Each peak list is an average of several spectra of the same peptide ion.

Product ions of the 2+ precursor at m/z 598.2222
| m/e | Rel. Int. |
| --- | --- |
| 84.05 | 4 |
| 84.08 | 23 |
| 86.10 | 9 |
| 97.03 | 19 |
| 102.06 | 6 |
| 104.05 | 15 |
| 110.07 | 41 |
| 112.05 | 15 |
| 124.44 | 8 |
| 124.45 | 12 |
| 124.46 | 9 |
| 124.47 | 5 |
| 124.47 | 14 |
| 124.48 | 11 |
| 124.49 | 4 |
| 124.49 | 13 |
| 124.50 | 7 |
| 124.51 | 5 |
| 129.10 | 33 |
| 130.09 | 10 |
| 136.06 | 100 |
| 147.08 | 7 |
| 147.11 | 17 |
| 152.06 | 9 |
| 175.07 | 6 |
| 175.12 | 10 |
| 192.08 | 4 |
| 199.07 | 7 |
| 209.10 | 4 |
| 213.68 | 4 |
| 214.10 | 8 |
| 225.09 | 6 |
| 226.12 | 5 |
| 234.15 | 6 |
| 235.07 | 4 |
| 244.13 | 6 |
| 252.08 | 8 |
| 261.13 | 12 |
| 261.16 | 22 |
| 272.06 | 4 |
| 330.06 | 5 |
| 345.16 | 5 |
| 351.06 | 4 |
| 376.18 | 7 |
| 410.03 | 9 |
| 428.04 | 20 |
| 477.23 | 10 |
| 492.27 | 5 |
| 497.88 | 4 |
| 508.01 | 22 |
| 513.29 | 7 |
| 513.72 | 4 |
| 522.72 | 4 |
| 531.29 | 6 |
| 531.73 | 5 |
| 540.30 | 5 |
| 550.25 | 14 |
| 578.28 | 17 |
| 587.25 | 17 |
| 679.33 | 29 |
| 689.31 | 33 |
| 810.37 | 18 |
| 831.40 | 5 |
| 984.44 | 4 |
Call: MS(ph)SMTTTDNK (60%); else MSS(ph)MTTTDNK (35%)
Source protein: Quinone-dependent D-lactate dehydrogenase (dld, P06149); Protein positions: 1-10; Protein's organism: Escherichia coli
Peak identities under the best match: 147.11 (y1), 261.16 (y2), 376.18 (y3), 477.23 (y4), 578.28 (y5), 679.33 (y6), 810.37 (y7), 129.10 (y1-H2O), 130.09 (y1-NH3), 244.13 (y2-NH3), 84.08 (Imm-K-NH3), 104.05 (Imm-M)

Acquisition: The biological material was derived from Escherichia coli. Acquired with HCD fragmentation.